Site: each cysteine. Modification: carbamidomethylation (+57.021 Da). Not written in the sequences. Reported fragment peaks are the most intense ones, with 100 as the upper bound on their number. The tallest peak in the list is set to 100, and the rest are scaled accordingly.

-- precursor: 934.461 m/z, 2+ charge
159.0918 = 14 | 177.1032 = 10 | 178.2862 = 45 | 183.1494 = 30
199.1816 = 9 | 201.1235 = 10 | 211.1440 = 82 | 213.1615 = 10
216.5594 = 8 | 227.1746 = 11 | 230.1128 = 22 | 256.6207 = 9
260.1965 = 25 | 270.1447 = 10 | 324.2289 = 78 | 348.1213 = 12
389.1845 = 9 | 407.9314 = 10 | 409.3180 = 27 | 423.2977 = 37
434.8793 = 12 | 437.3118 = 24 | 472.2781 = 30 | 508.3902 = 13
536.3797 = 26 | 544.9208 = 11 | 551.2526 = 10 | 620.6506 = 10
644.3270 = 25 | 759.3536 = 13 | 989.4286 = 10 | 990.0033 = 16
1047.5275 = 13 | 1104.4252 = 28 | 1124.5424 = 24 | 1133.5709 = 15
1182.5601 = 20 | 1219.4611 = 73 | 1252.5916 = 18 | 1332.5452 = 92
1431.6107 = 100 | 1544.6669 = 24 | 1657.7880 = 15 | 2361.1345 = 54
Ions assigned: y2+ (260.20) | y4+ (472.28) | y6+ (644.33) | y7+ (759.35) | y10+ (1104.43) | y11+ (1219.46) | y12+ (1332.55) | y13+ (1431.61) | y15+ (1657.79) | b2+ (211.14) | b3+ (324.23) | b4+ (437.31) | b5+ (536.38) | a2+ (183.15) | a4+ (409.32) | int(LI-CO) (199.18) | int(IV) (213.16) | int(LI) (227.17) | int(PLIV) (423.30)
Proposed peptide: LPLIVIDDDDDGS(fo)PDLK
Certainty: 0.90
Modified residues: formylation on S13
Molecular formula: C81H130N18O32
Calculated mass: 1866.9099 Da
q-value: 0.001
Protein match: Germ cell nuclear acidic protein (Gcna, A0A1D9BZF0)
Position in protein: 106-122
Taxon: Mus musculus
Neutral mass: 1866.907 Da
Order not shown by the fragments: L1-P2, G12-S13, P14-D15, L16-K17

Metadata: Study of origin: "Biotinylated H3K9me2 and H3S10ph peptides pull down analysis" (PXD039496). The origin of the sample is Mus musculus. Sample conditions: strain: EGFP-SSC cell line; material: spermatogonial stem cell lysate; treatment: H3K9me2 peptide bait; time: 48 h differentiation co-culture; extract: biotin-streptavidin peptide pull-down, on-bead digest. Proteolytic enzyme: trypsin. Run on Orbitrap Fusion Lumos. Charge deconvolution was applied to those fragments whose charge was readable.